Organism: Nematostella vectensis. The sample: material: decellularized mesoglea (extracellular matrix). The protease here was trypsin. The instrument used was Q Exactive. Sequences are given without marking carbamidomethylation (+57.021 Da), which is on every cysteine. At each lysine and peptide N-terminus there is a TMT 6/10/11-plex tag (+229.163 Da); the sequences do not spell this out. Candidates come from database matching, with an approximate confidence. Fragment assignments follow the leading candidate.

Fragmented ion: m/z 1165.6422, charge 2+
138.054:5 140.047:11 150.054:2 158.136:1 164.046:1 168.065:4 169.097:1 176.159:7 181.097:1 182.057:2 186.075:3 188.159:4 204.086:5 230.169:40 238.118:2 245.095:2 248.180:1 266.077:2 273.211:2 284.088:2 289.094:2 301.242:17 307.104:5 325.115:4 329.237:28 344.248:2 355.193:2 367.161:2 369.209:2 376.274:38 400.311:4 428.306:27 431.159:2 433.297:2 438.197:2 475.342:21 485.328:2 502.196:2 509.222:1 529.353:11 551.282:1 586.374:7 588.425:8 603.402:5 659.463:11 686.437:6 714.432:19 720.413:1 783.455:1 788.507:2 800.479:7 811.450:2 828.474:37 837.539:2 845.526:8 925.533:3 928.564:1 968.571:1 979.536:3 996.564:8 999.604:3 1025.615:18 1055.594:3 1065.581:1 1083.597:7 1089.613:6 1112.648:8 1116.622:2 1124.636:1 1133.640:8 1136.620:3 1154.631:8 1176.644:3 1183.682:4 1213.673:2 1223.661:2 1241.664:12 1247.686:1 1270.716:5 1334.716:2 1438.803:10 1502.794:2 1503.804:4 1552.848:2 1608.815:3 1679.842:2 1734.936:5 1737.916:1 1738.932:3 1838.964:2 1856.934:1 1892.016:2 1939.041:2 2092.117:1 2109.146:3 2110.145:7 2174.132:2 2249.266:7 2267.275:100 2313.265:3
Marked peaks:
m/z 376.274: y1
m/z 475.342: y2
m/z 588.425: y3
m/z 659.463: y4
m/z 788.507: y5
m/z 845.526: y6
m/z 1089.613: y8
m/z 1176.644: y9
m/z 1247.686: y10
m/z 1334.716: y11
m/z 1502.794: y13
m/z 329.237: b1
m/z 428.306: b2
m/z 529.353: b3
m/z 586.374: b4
m/z 714.432: b5
m/z 828.474: b6
m/z 925.533: b7
m/z 996.564: b8
m/z 1083.597: b9
m/z 1154.631: b10
m/z 1241.664: b11
m/z 928.564: y7-CH4SO
m/z 1025.615: y8-CH4SO
m/z 1112.648: y9-CH4SO
m/z 1183.682: y10-CH4SO
m/z 1270.716: y11-CH4SO
m/z 1438.803: y13-CH4SO
m/z 1552.848: y14-CH4SO
m/z 1737.916: y16-CH4SO
m/z 1838.964: y17-CH4SO
m/z 811.450: b6-NH3
m/z 979.536: b8-NH3
m/z 1065.581: b9-H2O
m/z 1136.620: b10-H2O
m/z 1223.661: b11-H2O
m/z 301.242: a1
m/z 400.311: a2
m/z 686.437: a5
m/z 800.479: a6
m/z 968.571: a8
m/z 1055.594: a9
m/z 1213.673: a11
m/z 1133.640: precursor-CH4SO²⁺
m/z 169.097: int. PA
m/z 245.095: int. PM[Oxidation]
m/z 431.159: int. PM[Oxidation]GE
m/z 502.196: int. PM[Oxidation]GEA
m/z 230.169: whole tag
m/z 1738.932: y16-CH4SO+i
Best candidate: VVTGQNPASASPM[Oxidation]GEAIVK, very high
Modified residues: oxidation on M13
Theoretical neutral mass: 2329.2717 Da
Cleavages seen: 17 of 18